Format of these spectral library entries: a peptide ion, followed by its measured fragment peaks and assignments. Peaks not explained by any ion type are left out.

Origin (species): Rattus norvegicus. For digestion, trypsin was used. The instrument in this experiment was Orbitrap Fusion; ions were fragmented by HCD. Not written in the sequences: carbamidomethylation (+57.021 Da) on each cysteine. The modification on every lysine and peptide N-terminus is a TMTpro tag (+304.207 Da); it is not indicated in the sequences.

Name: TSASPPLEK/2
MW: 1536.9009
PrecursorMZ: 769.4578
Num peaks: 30
305.214 47 intact tag
308.197 4 PPL internal
378.267 5 a1
395.753 4 y4(2+)
406.262 25 b1
437.239 11 PPLE internal
444.279 9 y5(2+)
451.320 42 y1
465.298 3 a2
475.284 5 b2-H2O
493.294 19 b2
536.336 14 a3
546.320 8 b3-H2O
562.351 3 y2-H2O
564.331 35 b3
580.362 19 y2
623.368 13 a4
633.352 13 b4-H2O
651.363 63 b4
693.446 11 y3
748.416 3 b5
760.452 4 p-H2O(2+)
790.499 27 y4
869.541 3 y5-H2O
887.551 100 y5
958.552 6 b7
974.583 19 y6
1045.620 4 y7
1087.595 9 b8
1132.652 7 y8
ID confidence: 0.99

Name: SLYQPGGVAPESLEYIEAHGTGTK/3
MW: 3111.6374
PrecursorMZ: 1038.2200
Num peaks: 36
136.076 7 imm. Y
195.088 10 HG internal
212.103 14 PGG internal
227.103 11 PE internal
296.124 10 PES-H2O internal
305.214 33 intact tag
311.171 8 PGGV internal
314.135 21 PES internal
382.208 13 PGGVA internal
392.246 33 b1
451.320 37 y1
452.762 19 y6(2+)
477.336 8 a2
487.320 7 b2-H2O
488.281 7 y7(2+)
505.331 32 b2
552.367 6 y2
556.261 13 PESLE internal
609.389 19 y3
640.398 10 a3
668.393 36 b3
710.436 14 y4
767.458 60 y5
796.452 100 b4
904.516 27 y6
950.525 10 b6
968.503 8 y15(2+)
975.552 12 y7
1007.548 9 b7
1078.621 9 a8
1104.597 10 y8
1106.615 21 b8
1159.102 12 y20(2+)
1177.652 40 b9
1217.680 8 y9
1380.740 6 y10
ID confidence: 0.99

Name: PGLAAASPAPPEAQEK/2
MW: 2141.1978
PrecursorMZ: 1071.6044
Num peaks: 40
169.097 2 PA internal
305.214 23 intact tag
324.155 6 PPE internal
374.272 2 a1
395.192 5 APPE internal
451.320 29 y1
459.288 24 b2
523.251 6 PPEAQ internal
544.377 29 a3
562.351 2 y2-H2O
572.372 50 b3
580.362 16 y2
615.414 4 a4
643.409 56 b4
652.293 10 PPEAQE internal
686.452 4 a5
691.393 3 y3-NH3
708.421 14 y3
714.446 48 b5
757.489 3 a6
779.457 16 y4
785.483 43 b6
844.521 8 a7
854.505 12 b7-H2O
872.515 36 b7
890.488 2 y5-H2O
908.499 3 y5
951.556 3 b8-H2O
1005.553 16 y6
1012.610 4 a9
1040.605 22 b9
1062.601 2 p-H2O(2+)
1084.594 4 y7-H2O
1085.584 3 y7-NH3
1102.605 100 y7
1173.643 5 y8
1270.695 20 y9
1357.727 10 y10
1428.762 4 y11
1499.799 3 y12
ID confidence: 0.99

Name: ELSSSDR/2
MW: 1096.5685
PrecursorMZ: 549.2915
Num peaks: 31
157.061 2 SS-H2O internal
157.108 2 y1-H2O
158.092 12 y1-NH3
175.071 2 SS internal
175.119 100 y1
203.066 3 SD internal
273.119 8 y2-NH3
290.146 5 y2
305.214 5 intact tag
360.151 6 y3-NH3
377.130 2 SSSD internal
377.178 4 y3
406.262 4 a1
434.257 21 b1
447.184 3 y4-NH3
464.210 5 y4
534.215 3 y5-NH3
540.286 8 p-H2O(2+)
547.341 11 b2
551.242 5 y5
616.363 5 b3-H2O
634.373 9 b3
646.314 2 y6-H2O
647.299 3 y6-NH3
664.326 24 y6
693.411 2 a4
703.394 5 b4-H2O
721.405 5 b4
790.427 2 b5-H2O
808.438 2 b5
923.462 9 b6
ID confidence: 0.99